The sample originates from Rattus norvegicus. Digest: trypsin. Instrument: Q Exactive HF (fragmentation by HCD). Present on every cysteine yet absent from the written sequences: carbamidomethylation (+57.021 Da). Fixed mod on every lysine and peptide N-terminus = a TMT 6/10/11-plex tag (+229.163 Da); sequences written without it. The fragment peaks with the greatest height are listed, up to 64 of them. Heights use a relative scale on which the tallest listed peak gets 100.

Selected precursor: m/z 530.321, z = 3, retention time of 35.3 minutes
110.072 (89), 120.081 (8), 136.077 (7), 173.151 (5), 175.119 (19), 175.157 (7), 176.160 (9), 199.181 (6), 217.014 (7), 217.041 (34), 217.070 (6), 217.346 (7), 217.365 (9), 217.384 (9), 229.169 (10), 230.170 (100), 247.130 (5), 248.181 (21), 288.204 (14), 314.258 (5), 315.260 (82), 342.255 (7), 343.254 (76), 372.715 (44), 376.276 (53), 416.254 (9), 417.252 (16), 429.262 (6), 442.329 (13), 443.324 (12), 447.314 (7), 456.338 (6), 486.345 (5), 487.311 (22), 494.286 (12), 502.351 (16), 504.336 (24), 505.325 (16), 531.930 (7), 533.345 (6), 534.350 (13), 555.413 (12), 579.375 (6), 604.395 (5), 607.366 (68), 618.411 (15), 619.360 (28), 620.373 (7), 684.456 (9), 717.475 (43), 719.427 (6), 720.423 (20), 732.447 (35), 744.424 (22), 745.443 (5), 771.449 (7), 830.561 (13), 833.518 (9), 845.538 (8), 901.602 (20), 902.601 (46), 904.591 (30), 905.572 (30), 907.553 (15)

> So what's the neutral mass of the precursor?
1587.941 Da [(m/z − 1.00728) × 3].

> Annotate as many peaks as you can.
376.28 [y1 +K], 504.34 [y2 +Q], 619.36 [y3 +D], 732.45 [y4 +I], 845.54 [y5 +I], 494.29 [b2 +TY], 607.37 [b3 +I], 744.42 [b4 +H], 372.72 [b4++], 429.26 [b5++ +I], 487.31 [y2-NH3], 579.38 [a3], 110.07 [H immonium], 136.08 [Y immonium], 230.17 [tag ion]

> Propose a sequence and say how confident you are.
TYIHIIDQK
P(correct): 99%

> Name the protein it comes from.
Beta,beta-carotene 15,15'-dioxygenase (Bco1, Q91XT5), residues 282 to 290.

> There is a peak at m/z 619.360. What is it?
m/z 619.360 corresponds to y3, i.e. the last 3 residues (DQK), charge 1+.

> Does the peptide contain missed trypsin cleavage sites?
No site was missed.